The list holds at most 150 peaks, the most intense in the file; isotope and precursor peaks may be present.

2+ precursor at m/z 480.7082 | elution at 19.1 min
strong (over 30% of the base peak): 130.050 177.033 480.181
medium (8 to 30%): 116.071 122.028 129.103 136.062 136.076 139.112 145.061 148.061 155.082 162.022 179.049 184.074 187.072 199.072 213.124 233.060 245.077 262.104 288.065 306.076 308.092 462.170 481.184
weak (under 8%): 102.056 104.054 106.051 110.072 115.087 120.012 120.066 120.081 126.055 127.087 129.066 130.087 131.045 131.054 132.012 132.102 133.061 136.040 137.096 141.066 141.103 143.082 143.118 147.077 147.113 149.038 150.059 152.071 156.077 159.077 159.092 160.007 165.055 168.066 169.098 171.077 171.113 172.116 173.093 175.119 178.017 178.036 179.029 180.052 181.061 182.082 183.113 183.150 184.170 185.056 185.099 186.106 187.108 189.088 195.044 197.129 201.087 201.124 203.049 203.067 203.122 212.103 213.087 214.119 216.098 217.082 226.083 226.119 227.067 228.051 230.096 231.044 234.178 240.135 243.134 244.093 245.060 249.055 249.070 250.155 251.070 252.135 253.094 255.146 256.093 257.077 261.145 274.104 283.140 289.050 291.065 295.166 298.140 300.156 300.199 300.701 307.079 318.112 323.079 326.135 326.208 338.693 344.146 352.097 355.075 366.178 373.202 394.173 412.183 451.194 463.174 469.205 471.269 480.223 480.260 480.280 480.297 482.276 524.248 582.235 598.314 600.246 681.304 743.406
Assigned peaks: 148.061 y1, 262.104 y2, 155.082 b2, 212.103 b3, 283.140 b4, 469.205 b6, 600.246 b7, 130.050 y1-H2O, 244.093 y2-H2O, 245.077 y2-NH3, 344.146 y3-NH3, 451.194 b6-H2O, 582.235 b7-H2O, 681.304 b8-H2O, 127.087 a2, 255.146 a4, 102.056 immonium E, 104.054 immonium M, 131.054 y1-H2O M+1
What it could be:
- GPGAGEMVNE (99%)
Molecular formula: C38H61N11O16S
Calculated monoisotopic mass: 959.4018 Da
Explained intensity: 16%
Bonds covered: 7 of 9
Source protein: Dihydrolipoyl dehydrogenase, mitochondrial (Dld, O08749)
Taxon: Mus musculus

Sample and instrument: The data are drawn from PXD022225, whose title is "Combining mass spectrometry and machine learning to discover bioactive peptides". Biological source: Mus musculus. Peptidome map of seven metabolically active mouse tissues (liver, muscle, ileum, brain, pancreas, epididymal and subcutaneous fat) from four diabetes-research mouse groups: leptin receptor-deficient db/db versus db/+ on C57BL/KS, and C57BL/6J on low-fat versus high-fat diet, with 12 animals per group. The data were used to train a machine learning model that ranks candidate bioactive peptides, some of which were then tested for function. Conditions of this sample: material: liver; strain: C57BL/KS; genotype: Lepr db/+; health: lean control; time: age 15 weeks. No protease digestion was performed before the peptides were measured. How were the ions fragmented? By HCD.